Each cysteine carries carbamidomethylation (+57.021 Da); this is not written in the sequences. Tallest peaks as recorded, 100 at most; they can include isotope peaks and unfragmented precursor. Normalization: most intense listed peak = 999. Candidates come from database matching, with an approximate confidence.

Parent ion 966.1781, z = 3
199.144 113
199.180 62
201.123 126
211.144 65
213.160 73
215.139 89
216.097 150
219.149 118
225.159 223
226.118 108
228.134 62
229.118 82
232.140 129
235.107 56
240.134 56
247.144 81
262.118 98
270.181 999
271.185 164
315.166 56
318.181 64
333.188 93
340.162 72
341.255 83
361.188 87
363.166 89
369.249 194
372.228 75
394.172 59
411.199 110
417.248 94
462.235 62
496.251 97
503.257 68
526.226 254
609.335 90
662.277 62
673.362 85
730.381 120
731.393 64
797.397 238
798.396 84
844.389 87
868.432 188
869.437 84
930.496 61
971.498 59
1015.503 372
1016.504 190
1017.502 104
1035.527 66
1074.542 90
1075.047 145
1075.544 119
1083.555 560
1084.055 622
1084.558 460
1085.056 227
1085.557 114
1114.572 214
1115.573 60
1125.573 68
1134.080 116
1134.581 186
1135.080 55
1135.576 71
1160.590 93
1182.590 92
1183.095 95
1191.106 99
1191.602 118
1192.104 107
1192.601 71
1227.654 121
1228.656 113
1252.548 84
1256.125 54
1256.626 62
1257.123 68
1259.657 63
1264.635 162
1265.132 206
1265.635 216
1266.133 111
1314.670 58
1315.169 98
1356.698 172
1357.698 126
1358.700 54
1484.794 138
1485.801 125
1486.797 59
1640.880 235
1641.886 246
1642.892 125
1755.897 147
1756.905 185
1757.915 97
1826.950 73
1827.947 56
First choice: GIVVFNTPGANAN[Deamidated]GVKELVFAGMLYASR (confidence 98%)
Formula: C131H206N34O38S
Theoretical neutral mass: 2895.4953 Da
Error: +5.9 ppm
Matched intensity: 81%
Protein match: D-3-phosphoglycerate dehydrogenase (pdxB, C7GAG3)
Position in protein: 72-99
Organism: Roseburia intestinalis
Observed mass: 2895.512 Da
Order not shown by the fragments: G1-V3, P8-N11, G14-V15, G22-M23, A26-R28
Annotated peaks: 333.188: y3, 496.251: y4, 609.335: y5, 797.397: y7, 868.432: y8, 1015.503: y9, 1114.572: y10, 1227.654: y11, 1356.698: y12, 1484.794: y13, 1640.880: y15, 1755.897: y16, 1826.950: y17, 1083.555: y21++, 1134.080: y22++, 1191.106: y23++, 1264.635: y24++, 270.181: b3, 369.249: b4, 1074.542: y21-H2O++, 1075.047: y21-NH3++, 1125.573: y22-NH3++, 1182.590: y23-NH3++, 341.255: a4, 199.144: int(VV), 213.160: int(IV), 216.097: int(NT), 219.149: int(VF-CO), 226.118: int(PGA), 235.107: int(YA), 247.144: int(VF), 262.118: int(FN), 318.181: int(VFA), 340.162: int(PGAN), 361.188: int(VFN), 363.166: int(FNT), 411.199: int(PGANA), 462.235: int(VFNT), 526.226: int(PGANAN[Deamidated]), 271.185: b3 M+1, 798.396: y7 M+1, 869.437: y8 M+1, 1016.504: y9 M+1, 1017.502: y9 M+2, 1075.544: y21-NH3++ M+1, 1084.055: y21++ M+1, 1084.558: y21++ M+2, 1085.056: y21++ M+3, 1115.573: y10 M+1, 1134.581: y22++ M+1, 1135.080: y22++ M+2, 1135.576: y22++ M+3, 1183.095: y23-NH3++ M+1, 1191.602: y23++ M+1, 1192.104: y23++ M+2, 1192.601: y23++ M+3, 1228.656: y11 M+1, 1265.132: y24++ M+1, 1265.635: y24++ M+2, 1266.133: y24++ M+3, 1357.698: y12 M+1, 1358.700: y12 M+2, 1485.801: y13 M+1, 1486.797: y13 M+2, 1641.886: y15 M+1, 1642.892: y15 M+2, 1756.905: y16 M+1, 1757.915: y16 M+2, 1827.947: y17 M+1

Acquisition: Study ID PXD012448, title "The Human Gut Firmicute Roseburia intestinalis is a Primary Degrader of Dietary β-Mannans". Sample organism: Roseburia intestinalis L1-82. Experimental condition: strain: L1-82; genome: PRJNA30005; medium: YCFA with 0.5% glucose; time: mid-exponential phase. Protein cleavage by trypsin. How were the spectra acquired? On Q Exactive, using HCD.